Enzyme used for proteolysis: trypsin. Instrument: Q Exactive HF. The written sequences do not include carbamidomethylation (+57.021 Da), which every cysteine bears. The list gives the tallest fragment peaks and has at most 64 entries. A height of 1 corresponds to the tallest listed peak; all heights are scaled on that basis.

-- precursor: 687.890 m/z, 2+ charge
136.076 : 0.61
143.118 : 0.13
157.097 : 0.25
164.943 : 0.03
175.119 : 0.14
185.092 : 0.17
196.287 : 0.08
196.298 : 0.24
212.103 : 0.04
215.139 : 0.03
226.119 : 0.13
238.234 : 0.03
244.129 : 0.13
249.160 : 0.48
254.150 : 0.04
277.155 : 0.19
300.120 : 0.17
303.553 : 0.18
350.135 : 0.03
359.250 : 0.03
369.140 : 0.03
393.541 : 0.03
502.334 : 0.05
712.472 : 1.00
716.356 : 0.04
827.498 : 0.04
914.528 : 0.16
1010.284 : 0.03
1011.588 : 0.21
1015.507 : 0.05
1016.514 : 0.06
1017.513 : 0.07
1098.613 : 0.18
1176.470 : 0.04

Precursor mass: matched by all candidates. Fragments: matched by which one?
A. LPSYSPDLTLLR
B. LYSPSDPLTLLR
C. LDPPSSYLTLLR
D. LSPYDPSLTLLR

Result: B, LYSPSDPLTLLR. b and y ions with a match: 4 for A, 8 for B, 2 for C and 3 for D.

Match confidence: 99%
Peak identities: imm Y at 136.076, internal SP-28 at 157.097, y1 at 175.119, internal SP at 185.092, internal LT at 215.139, a2 at 249.160, b2 at 277.155, internal PSD at 300.120, y4 at 502.334, y6 at 712.472, y7 at 827.498, y8 at 914.528, y9 at 1011.588, y10 at 1098.613